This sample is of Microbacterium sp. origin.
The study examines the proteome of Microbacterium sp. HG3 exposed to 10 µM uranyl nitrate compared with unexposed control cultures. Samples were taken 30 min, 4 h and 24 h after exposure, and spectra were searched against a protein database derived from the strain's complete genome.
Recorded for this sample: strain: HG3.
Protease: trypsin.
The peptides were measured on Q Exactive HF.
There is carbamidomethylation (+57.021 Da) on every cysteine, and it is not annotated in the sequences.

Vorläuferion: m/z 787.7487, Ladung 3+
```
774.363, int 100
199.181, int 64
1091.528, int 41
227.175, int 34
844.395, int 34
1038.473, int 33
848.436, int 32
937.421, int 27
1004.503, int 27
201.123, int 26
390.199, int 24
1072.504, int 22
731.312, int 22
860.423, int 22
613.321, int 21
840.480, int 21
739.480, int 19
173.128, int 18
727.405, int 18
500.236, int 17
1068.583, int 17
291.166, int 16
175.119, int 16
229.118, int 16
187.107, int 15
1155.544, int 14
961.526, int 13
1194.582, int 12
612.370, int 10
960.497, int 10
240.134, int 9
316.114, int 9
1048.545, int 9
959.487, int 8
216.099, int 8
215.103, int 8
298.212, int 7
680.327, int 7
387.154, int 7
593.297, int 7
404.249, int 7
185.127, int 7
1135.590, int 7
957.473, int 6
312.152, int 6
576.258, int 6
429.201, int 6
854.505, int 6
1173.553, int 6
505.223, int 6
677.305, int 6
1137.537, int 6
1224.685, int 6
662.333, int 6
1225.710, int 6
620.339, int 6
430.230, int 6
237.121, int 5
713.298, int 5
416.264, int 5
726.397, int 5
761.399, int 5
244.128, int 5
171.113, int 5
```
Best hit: LGKDVVDLLDVGVTYPTADGGEK
How sure: 0.99
Precursor mass error: +5.6 ppm; Explained intensity: 30%; Bonds covered: 14 of 22; Precursor neutral mass: 2360.224 Da; Order not shown by the fragments: L1-G2, K3-V6, L9-D10, G20-K23
Peak assignments:
mz,ion
171.113,b(2)
390.199,y(4)
505.223,y(5)
576.258,y(6)
612.370,b(6)
677.305,y(7)
727.405,b(7)
774.363,y(8)
840.480,b(8)
937.421,y(9)
1038.473,y(10)
1068.583,b(10)
1137.537,y(11)
1194.582,y(12)
1224.685,b(12)
Probable co-eluting peptide: RGDDWTILDTVSPNLSYGPEK [z=3] - y(4) 430.230, y(6) 680.327, b(6) 731.312, b(7) 844.395, b(8) 957.473, y(9) 1004.503, b(9) 1072.504, y(10) 1091.528, b(10) 1173.553